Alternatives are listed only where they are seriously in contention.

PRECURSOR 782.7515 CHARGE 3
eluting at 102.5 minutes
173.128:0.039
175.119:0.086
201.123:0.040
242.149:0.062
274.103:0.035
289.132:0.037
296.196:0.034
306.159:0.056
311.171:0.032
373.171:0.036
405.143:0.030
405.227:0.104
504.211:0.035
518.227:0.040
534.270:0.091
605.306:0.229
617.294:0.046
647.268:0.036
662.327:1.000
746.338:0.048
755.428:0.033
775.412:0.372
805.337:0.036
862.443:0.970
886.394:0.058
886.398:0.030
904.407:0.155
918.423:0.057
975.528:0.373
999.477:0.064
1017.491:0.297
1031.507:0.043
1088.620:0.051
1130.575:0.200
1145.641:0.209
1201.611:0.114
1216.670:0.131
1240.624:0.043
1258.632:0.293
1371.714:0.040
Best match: VSGEMLESALIAGLISIGAEVMR (prob. 99%)
PTMs: none
Chemical formula: C101H176N26O33S2
Precursor mass error: -0.3 ppm
Share of listed intensity explained: 93%
Organism: Staphylococcus aureus
Residues whose order the peaks leave open: V1-E4, S8-A9
Assigned peaks: 173.128 internal-IS-CO, 175.119 y1, 201.123 internal-IS, 242.149 internal-IAG, 274.103 internal-SGE, 289.132 y2-NH3, 306.159 y2, 373.171 b4, 405.143 internal-SGEM, 405.227 y3, 504.211 b5, 534.270 y4, 605.306 y5, 617.294 b6, 662.327 y6, 746.338 b7, 775.412 y7, 862.443 y8, 886.398 b9-H2O, 904.407 b9, 975.528 y9, 999.477 b10-H2O, 1017.491 b10, 1088.620 y10, 1130.575 b11, 1145.641 y11, 1201.611 b12, 1216.670 y12, 1240.624 b13-H2O, 1258.632 b13, 1371.714 b14

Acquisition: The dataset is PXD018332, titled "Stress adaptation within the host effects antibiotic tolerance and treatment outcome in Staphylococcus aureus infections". Source organism: Staphylococcus aureus. The protease used was trypsin. Which instrument? Q Exactive.